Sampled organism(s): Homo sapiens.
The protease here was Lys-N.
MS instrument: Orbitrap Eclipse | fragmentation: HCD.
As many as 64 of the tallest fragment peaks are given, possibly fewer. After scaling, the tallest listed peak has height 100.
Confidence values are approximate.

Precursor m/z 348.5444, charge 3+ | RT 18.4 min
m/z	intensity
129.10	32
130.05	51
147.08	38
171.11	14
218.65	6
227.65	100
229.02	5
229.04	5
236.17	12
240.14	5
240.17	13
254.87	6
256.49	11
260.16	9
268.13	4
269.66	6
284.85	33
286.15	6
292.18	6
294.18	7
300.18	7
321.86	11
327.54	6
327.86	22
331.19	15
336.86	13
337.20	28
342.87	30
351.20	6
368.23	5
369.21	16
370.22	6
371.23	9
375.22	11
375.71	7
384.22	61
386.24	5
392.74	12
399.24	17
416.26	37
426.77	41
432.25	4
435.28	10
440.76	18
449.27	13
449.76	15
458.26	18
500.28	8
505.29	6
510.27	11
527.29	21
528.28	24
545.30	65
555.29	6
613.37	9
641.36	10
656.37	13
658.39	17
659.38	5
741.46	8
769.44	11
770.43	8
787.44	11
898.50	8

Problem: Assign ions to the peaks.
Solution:
| m/z | ion |
|---|---|
| 147.08 | y_1 +Q |
| 260.16 | y_2 +L |
| 416.26 | y_3 +R |
| 545.30 | y_4 +E |
| 658.39 | y_5 +I |
| 787.44 | y_6 +E |
| 458.26 | y_7++ +K |
| 129.10 | b_2++ +KK |
| 386.24 | b_3 +E |
| 392.74 | b_6++ +IER |
| 449.27 | b_7++ +L |
| 130.05 | y_1-NH3 |
| 399.24 | y_3-NH3 |
| 527.29 | y_4-H2O |
| 528.28 | y_4-NH3 |
| 641.36 | y_5-NH3 |
| 898.50 | y_7-NH3 |
| 449.76 | y_7-NH3++ |
| 240.17 | b_2-NH3 |
| 368.23 | b_3-H2O |
| 369.21 | b_3-NH3 |
| 384.22 | b_6-NH3++ |
| 440.76 | b_7-NH3++ |
| 342.87 | p-NH3+++ |
| 286.15 | int(ER) |

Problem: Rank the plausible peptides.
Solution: KKEIERLQ
Certainty: 90%
Not ruled out: KKELERLQ (5%)

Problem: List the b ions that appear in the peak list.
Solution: b2, b3, b6 and b7.

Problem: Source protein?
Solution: ATPase inhibitor, mitochondrial (ATP5IF1, Q9UII2), residues 82 to 89 (shared; other genes: 1).

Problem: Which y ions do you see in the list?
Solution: y1, y2, y3, y4, y5, y6 and y7.

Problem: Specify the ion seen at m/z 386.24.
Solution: At m/z 386.24: b_3, corresponding to the first 3 residues (KKE), charge 1+.